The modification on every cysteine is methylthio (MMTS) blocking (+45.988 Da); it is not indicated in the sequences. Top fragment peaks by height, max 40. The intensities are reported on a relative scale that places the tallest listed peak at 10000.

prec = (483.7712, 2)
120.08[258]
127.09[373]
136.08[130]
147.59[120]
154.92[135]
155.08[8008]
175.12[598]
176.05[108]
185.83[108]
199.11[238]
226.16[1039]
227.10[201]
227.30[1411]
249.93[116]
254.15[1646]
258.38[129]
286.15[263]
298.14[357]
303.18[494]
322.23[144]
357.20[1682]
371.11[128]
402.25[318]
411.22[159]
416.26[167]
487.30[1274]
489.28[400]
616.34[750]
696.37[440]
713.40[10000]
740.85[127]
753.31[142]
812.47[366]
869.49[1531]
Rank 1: PGVPEAIQR - 0.99
Modified residues: none; Protein: Oil body-associated protein 1A (OBAP1A, Q9ZVY7); Measured neutral mass: 965.528 Da; Termini: one end was not made by the enzyme; Stretches of unproven order: none
Ion assignments: y1 = 175.12, y2 = 303.18, y3 = 416.26, y4 = 487.30, y5 = 616.34, y6 = 713.40, y6++ = 357.20, y7 = 812.47, y8 = 869.49, b2 = 155.08, b3 = 254.15, y2-NH3 = 286.15, y6-NH3 = 696.37, a2 = 127.09, a3 = 226.16, PE-CO internal = 199.11, PE internal = 227.10, PEA internal = 298.14, PEAI internal = 411.22

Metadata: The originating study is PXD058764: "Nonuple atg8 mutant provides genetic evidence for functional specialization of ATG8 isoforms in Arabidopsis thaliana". Source species: Arabidopsis thaliana. The sample was digested using trypsin. For these measurements the instrument was Orbitrap Exploris 480 and fragmentation was done by HCD.